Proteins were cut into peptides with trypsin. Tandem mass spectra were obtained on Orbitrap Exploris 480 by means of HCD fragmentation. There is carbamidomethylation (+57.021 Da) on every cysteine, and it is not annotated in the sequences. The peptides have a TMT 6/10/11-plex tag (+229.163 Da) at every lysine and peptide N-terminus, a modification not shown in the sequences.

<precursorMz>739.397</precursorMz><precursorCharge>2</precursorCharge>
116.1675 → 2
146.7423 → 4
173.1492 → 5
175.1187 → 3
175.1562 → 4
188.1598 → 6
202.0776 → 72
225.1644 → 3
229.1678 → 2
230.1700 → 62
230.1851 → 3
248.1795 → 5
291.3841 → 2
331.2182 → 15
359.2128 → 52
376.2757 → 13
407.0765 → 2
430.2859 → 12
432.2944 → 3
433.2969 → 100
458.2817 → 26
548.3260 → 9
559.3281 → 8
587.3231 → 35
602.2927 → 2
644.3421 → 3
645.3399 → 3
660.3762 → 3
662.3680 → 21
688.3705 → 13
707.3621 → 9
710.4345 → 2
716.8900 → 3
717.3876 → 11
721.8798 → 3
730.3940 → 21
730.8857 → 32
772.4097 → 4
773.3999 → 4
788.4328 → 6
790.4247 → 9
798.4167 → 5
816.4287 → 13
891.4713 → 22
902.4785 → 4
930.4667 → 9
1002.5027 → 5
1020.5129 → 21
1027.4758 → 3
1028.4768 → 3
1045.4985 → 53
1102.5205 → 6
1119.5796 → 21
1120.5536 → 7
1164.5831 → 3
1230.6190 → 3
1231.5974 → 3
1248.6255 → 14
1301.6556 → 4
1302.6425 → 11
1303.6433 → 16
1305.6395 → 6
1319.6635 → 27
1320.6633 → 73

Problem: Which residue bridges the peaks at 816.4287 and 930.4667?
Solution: The gap equals 114.0380 and corresponds to asparagine (N), which has a residue mass of 114.0429.

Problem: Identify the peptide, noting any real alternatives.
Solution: EVETQNDGK (99%)

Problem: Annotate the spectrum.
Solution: intact tag = 230.1700; a1 = 331.2182; b1 = 359.2128; y1 = 376.2757; a2 = 430.2859; y2 = 433.2969; b2 = 458.2817; y3 = 548.3260; a3 = 559.3281; b3 = 587.3231; y4-NH3 = 645.3399; a4 = 660.3762; y4 = 662.3680; b4 = 688.3705; prec-H2O++ = 730.3940; prec-NH3++ = 730.8857; y5-H2O = 772.4097; y5-NH3 = 773.3999; a5 = 788.4328; y5 = 790.4247; b5-H2O = 798.4167; b5 = 816.4287; y6 = 891.4713; a6 = 902.4785; b6 = 930.4667; y7-H2O = 1002.5027; y7 = 1020.5129; b7-NH3 = 1028.4768; b7 = 1045.4985; b8 = 1102.5205; y8 = 1119.5796

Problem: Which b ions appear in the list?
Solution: b1, b2, b3, b4, b5, b6, b7 and b8.

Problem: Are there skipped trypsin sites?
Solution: Missed cleavages: none.

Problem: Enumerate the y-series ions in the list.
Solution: y1, y2, y3, y4, y5, y6, y7 and y8.

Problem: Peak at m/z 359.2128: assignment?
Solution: The ion observed at m/z 359.2128 is b1. It represents the first residue (E), charge 1+.